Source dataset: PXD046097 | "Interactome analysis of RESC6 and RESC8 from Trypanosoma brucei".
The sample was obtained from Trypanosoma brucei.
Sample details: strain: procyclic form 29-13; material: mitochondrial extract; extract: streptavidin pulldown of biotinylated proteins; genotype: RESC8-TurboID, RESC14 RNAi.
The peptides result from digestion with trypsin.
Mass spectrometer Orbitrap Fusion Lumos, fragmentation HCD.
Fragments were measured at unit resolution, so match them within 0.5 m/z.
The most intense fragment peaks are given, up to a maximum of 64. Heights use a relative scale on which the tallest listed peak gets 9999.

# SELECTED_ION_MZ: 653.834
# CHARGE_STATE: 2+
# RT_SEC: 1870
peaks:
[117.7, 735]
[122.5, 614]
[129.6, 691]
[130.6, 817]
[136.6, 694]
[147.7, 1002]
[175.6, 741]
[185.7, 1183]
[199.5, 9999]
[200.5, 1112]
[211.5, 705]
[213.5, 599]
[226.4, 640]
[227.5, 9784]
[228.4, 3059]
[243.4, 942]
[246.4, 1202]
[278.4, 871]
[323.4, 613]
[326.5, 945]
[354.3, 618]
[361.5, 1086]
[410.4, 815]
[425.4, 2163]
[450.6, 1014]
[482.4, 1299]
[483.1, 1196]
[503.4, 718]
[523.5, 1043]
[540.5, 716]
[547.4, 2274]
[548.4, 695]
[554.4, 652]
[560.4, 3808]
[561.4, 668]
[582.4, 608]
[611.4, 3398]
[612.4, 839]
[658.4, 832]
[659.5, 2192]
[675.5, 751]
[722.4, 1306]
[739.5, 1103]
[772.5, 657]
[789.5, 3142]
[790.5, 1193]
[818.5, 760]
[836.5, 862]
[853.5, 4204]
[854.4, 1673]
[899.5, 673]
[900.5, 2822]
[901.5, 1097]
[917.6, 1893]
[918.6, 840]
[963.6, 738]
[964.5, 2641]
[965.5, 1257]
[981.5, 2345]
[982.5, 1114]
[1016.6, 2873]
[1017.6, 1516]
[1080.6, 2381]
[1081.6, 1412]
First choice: LLVQNQGEM[Oxidation]MK, probability 0.75 / LLVQNQGEMM[Oxidation]K, probability 0.25
Same sequence; the site is what is uncertain.
Neutral mass: 1305.653 Da
Peak identities for the first candidate: b2 227.5, y2 278.4, b3 326.5, y3 425.4, a5 540.5, y4 554.4, y5 611.4, y5 M+1 612.4, y6-NH3 722.4, y6 739.5, y7-NH3 836.5, y7 853.5, y7 M+1 854.4, y8-H2O 963.6, y8-NH3 964.5, y8-NH3 M+1 965.5, y8 981.5, y8 M+1 982.5, y9 1080.6, y9 M+1 1081.6